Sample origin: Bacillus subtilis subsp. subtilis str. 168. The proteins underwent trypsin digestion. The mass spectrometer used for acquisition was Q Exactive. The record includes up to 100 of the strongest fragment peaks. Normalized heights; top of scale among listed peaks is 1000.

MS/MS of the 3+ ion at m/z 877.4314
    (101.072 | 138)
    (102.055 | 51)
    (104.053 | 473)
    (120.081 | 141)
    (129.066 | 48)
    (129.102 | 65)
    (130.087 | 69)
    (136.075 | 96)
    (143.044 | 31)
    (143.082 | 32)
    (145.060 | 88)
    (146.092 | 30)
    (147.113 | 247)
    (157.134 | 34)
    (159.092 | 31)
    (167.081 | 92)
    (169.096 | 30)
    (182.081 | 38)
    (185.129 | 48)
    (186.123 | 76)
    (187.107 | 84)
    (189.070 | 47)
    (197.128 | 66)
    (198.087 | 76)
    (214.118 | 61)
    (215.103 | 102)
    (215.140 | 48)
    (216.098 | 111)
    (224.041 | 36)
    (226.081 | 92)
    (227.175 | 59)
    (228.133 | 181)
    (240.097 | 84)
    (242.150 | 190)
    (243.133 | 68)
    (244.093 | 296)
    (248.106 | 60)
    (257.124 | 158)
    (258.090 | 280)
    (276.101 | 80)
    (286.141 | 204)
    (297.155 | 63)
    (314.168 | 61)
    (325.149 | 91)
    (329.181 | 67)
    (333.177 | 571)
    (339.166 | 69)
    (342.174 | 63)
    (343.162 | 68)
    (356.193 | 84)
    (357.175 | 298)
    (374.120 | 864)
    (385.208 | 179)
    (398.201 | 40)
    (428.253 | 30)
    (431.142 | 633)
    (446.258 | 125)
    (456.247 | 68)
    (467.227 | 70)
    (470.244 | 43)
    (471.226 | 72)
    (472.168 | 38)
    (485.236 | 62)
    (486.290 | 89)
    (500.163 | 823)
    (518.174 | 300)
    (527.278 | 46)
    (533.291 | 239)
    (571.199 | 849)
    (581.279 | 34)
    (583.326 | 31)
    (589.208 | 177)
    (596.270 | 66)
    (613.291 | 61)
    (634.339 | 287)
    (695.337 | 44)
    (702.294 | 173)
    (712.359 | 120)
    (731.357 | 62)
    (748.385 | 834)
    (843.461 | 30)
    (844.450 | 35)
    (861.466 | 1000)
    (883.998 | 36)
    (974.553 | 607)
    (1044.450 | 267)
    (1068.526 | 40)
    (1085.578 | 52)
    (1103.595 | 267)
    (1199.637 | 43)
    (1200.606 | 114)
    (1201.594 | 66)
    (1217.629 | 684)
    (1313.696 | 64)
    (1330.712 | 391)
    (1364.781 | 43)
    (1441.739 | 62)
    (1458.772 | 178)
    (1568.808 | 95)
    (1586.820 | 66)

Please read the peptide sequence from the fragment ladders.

Precursor m/z = 877.4314, charge = 3+, neutral mass = 2629.272 Da.

Reading the y ions from the C-terminus, with water plus a proton (19.018) as the start:
y1 147.113: +128.095 = K
y 333.177: +186.064 = a gap that could be W, or A + D, or E + G
y 446.258: +113.081 = L/I
y 533.291: +87.033 = S
y 634.339: +101.048 = T
y 748.385: +114.046 = N
y 861.466: +113.081 = L/I
y 974.553: +113.087 = L/I
y 1103.595: +129.042 = E
y 1217.629: +114.034 = N
y 1330.712: +113.083 = L/I
y 1458.772: +128.060 = Q
y 1586.820: +128.048 = Q
Last y ion to whole peptide (MH+): 1043.46 = an open gap

b ladder, starting at 1.007 for a proton, read from the N-terminus:
b 374.120: +373.113 = an open gap
b 431.142: +57.022 = G
b 518.174: +87.032 = S
b 589.208: +71.034 = A
b 702.294: +113.086 = L/I
b 1044.450: +342.156 = an open gap

Combined: {373.113}GSAL{342.156}QQLNELLNTSL{186.064}K. These steps give only the mass of each gap. Leu and Ile weigh the same, so both are written L.

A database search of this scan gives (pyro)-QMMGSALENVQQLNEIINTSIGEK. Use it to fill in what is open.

373.113 = (pyro)-QMM (calculated 373.113)
342.156 = ENV (calculated 342.154)
186.064 = GE (calculated 186.064)
Calculated mass 2629.273 Da; observed 2629.272 Da.

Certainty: secure
Labelled peaks: 147.113 [y1+ +K], 333.177 [y3+ +GE], 446.258 [y4+ +I], 533.291 [y5+ +S], 634.339 [y6+ +T], 748.385 [y7+ +N], 861.466 [y8+ +I], 974.553 [y9+ +I], 1103.595 [y10+ +E], 1217.629 [y11+ +N], 1330.712 [y12+ +L], 1458.772 [y13+ +Q], 1586.820 [y14+ +Q], 843.461 [y15++ +V], 374.120 [b3+ +(pyro)-QMM], 431.142 [b4+ +G], 518.174 [b5+ +S], 589.208 [b6+ +A], 702.294 [b7+ +L], 1044.450 [b10+ +ENV], 129.102 [y1-H2O+], 130.087 [y1-NH3+], 428.253 [y4-H2O+], 731.357 [y7-NH3+], 844.450 [y8-NH3+], 1085.578 [y10-H2O+], 1199.637 [y11-H2O+], 1200.606 [y11-NH3+], 1313.696 [y12-NH3+], 1441.739 [y13-NH3+], 1568.808 [y14-H2O+], 500.163 [b5-H2O+], 571.199 [b6-H2O+], 145.060 [internal-GS], 157.134 [internal-AL-CO], 185.129 [internal-AL], 186.123 [internal-NV-CO], 189.070 [internal-MG], 198.087 [internal-NT-H2O], 214.118 [internal-NV], 215.140 [internal-LE-CO], 216.098 [internal-NT], 226.081 [internal-EN-H2O], 227.175 [internal-II], 228.133 [internal-VQ], 242.150 [internal-QL], 243.133 [internal-LE], 244.093 [internal-EN], 257.124 [internal-QQ], 258.090 [internal-MGS-H2O], 276.101 [internal-MGS], 314.168 [internal-ALE], 325.149 [internal-ENV-H2O], 329.181 [internal-INT], 339.166 [internal-LEN-H2O], 342.174 [internal-NVQ], 343.162 [internal-ENV], 356.193 [internal-VQQ], 357.175 [internal-LEN], 456.247 [internal-LENV], 485.236 [internal-QLNE], 101.072 [imm Q], 102.055 [imm E], 104.053 [imm M]